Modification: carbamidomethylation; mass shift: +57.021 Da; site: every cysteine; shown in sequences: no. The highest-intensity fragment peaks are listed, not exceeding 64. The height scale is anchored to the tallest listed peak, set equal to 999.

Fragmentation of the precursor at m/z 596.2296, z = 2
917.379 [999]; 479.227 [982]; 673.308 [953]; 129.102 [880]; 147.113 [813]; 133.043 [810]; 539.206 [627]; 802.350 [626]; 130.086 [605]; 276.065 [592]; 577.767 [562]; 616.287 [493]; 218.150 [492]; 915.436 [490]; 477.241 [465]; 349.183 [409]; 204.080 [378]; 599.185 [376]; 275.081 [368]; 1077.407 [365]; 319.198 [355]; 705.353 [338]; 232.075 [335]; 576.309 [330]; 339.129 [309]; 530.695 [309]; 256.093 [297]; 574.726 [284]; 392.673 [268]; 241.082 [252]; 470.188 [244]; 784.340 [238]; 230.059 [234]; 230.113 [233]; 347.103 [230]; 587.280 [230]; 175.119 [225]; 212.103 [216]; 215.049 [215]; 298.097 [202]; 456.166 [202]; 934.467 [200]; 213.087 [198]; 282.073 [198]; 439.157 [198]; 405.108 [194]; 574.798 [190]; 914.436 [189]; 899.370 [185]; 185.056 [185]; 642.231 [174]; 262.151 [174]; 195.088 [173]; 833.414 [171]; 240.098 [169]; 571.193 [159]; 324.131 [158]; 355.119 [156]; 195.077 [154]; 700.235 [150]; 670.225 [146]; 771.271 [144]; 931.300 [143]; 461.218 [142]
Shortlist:
1) [Carbamyl]-ACDEGHCTAK - 0.99
Chemical formula: C44H70N16O19S2 | Monoisotopic mass: 1190.4445 Da | Error: +0.2 ppm | Observed mass: 1190.445 Da | Residues the ladder does not order: none
Marked peaks: 129.10 y1-H2O; 130.09 y1-NH3; 133.04 Imm-C(cam); 147.11 y1; 195.09 int GH; 218.15 y2; 275.08 b2; 276.07 int CD; 298.10 int HC; 319.20 y3; 324.13 int EGH; 355.12 int GHC; 392.67 y7-H2O++; 405.11 int CDE; 439.16 int DEGH; 456.17 int GHCT; 461.22 y4-H2O; 479.23 y4; 530.70 y9-NH3++; 539.21 y9++; 616.29 y5; 673.31 y6; 784.34 y7-H2O; 802.35 y7; 899.37 y8-H2O; 917.38 y8; 1077.41 y9

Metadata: The biological material was derived from Homo sapiens. The protease used was trypsin. For these spectra the fragmentation method was HCD.